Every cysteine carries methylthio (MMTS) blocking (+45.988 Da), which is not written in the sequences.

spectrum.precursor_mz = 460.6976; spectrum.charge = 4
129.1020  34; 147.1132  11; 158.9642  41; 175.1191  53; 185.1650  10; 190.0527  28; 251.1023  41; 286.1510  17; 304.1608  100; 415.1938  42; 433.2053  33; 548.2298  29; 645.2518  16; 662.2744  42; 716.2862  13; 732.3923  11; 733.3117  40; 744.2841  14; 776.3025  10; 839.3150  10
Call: M[Oxidation]NHEQNSHIANDEER 0.90
Chemical formula: C71H110N26O30S | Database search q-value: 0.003 | Source protein: U1 SNP1-associating protein 1 (USA1, Q03714) | Protein positions: 246-260 | Species: Saccharomyces cerevisiae | Measured neutral mass: 1838.761 Da
Fragment annotation: 304.1608 = y2; 175.1191 = y1; 662.2744 = y5; 415.1938 = y3-H2O; 733.3117 = y6; 433.2053 = y3; 548.2298 = y4; 286.1510 = y2-H2O; 645.2518 = y5-NH3; 716.2862 = y6-NH3; 839.3150 = b7-H2O

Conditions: Organism(s): Saccharomyces cerevisiae. Experimental condition: material: whole cell lysate, affinity pulldown eluate; medium: YPD; time: mid-exponential phase. Peptides were produced with trypsin as the protease. The mass spectrometer used for acquisition was Q Exactive.